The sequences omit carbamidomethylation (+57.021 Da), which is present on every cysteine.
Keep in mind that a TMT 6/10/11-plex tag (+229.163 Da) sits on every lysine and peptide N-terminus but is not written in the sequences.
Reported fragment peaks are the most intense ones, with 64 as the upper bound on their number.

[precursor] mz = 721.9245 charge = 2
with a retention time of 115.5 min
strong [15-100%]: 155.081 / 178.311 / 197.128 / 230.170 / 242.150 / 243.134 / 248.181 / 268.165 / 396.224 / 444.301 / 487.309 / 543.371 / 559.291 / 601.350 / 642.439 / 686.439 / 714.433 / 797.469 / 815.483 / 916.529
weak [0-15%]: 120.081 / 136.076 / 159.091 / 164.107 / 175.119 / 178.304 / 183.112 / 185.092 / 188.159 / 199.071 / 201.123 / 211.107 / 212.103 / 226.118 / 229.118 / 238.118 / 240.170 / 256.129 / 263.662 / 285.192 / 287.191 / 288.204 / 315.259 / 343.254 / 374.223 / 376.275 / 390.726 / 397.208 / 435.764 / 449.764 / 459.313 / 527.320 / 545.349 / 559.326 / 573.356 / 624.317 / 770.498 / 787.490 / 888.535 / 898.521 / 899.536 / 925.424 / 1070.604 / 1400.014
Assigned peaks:
527.320  y5
287.191  b1
374.223  b2
487.309  b3
601.350  b4
714.433  b5
815.483  b6
916.529  b7
1070.604  b9
242.150  y2-H2O
243.134  y2-NH3
797.469  b6-H2O
898.521  b7-H2O
459.313  a3
573.356  a4
686.439  a5
787.490  a6
888.535  a7
238.118  int. TPG-H2O
256.129  int. TPG
268.165  int. PGI
396.224  int. PGIQ
230.170  tag ion
Peptide call: GSLNITTPGIQI (99%)
PTMs: only the fixed ones
Chemical formula: C61[13C]4H112N15[15N]O20
Mass error: +0.1 ppm
Share of listed intensity explained: 55%
Backbone bonds with an ion: 8 of 11
Species: Mus musculus
Neutral mass: 1441.834 Da
Specificity: one end was not made by the enzyme

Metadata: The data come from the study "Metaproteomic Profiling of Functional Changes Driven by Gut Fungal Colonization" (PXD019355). Sample organism: Mus musculus. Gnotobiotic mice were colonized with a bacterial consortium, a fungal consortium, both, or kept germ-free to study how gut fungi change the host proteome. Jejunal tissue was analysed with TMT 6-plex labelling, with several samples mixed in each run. The sample: material: jejunal tissue. Digestion enzyme: trypsin. Fragmentation: HCD; instrument: Orbitrap Fusion Lumos.